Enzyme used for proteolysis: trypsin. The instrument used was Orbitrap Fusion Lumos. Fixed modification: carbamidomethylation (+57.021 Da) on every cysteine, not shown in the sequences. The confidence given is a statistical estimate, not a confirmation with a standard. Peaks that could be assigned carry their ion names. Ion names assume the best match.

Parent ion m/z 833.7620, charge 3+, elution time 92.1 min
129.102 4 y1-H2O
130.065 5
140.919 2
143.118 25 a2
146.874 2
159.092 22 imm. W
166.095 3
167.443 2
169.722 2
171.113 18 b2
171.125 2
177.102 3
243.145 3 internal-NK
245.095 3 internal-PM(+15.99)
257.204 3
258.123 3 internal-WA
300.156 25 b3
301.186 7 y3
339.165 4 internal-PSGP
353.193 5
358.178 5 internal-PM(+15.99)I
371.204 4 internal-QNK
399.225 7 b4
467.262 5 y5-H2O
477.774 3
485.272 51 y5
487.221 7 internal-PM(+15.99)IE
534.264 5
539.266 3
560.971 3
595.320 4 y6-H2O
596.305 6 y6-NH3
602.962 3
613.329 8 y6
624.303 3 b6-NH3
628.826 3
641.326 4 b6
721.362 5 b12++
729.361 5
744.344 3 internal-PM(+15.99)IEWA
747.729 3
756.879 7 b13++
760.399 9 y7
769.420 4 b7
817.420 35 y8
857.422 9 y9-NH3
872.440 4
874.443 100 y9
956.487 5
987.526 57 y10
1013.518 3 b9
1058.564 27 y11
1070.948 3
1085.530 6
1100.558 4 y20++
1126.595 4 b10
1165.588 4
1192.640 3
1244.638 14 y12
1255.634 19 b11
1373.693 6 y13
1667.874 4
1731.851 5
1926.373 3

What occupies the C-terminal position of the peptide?
Lysine (K).

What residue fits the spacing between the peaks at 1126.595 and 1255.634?
Difference 129.039, in line with glutamate (E) (residue mass 129.043).

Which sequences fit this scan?
AVEVQNKPM(+15.99)IEWALGGFQPSGPK
Match probability: 99%